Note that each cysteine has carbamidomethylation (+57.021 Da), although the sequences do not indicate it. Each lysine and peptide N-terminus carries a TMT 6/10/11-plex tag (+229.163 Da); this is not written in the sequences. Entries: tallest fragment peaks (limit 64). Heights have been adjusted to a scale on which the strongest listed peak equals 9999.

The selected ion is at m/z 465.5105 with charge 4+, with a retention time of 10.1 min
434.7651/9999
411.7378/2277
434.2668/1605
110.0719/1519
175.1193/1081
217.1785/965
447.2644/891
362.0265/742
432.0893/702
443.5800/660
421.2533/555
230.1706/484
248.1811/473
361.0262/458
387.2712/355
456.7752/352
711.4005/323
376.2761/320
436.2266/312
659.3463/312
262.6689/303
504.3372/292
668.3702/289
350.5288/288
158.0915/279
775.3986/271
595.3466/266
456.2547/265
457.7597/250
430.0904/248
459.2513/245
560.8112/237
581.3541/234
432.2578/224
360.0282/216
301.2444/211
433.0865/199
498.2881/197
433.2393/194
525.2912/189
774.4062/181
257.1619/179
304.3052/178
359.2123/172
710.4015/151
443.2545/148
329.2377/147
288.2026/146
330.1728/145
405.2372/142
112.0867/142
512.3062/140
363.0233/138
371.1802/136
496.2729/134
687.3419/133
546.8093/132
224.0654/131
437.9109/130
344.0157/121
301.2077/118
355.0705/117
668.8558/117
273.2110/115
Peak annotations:
175.1193 y1
288.2026 y2
387.2712 y3
262.6689 y4^2
581.3541 y5
329.2377 b1
432.2578 b6^2
525.2912 b8^2
350.5288 b8^3
560.8112 b9^2
158.0915 y1-17
659.3463 b12-18^2
301.2444 a1
110.0719 imm. H
112.0867 imm. R-17
230.1706 tag ion
Match: VRPSGHEGAASGHVLR
Reliability: very likely, 90%
Formula: C76[13C]4H132N27[15N]O23 | Monoisotopic mass: 1858.0125 Da | Mass error: +0.2 ppm | Matched intensity: 19% | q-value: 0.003 | Protein match: Phosphoribosylformylglycinamidine synthase (Pfas, D4AB17) | Position in protein: 9-24 | Taxon: Rattus norvegicus | Order not fixed by the main ion series: R2-H6, E7-G8, A10-S11

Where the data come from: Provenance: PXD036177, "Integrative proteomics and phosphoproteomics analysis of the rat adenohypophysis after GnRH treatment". The sample is from Rattus norvegicus. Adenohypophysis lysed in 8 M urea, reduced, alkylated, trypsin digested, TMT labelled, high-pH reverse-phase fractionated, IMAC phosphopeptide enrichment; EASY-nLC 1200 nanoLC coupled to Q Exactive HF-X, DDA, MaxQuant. Protease for the digest: trypsin. Peptides were fragmented with HCD.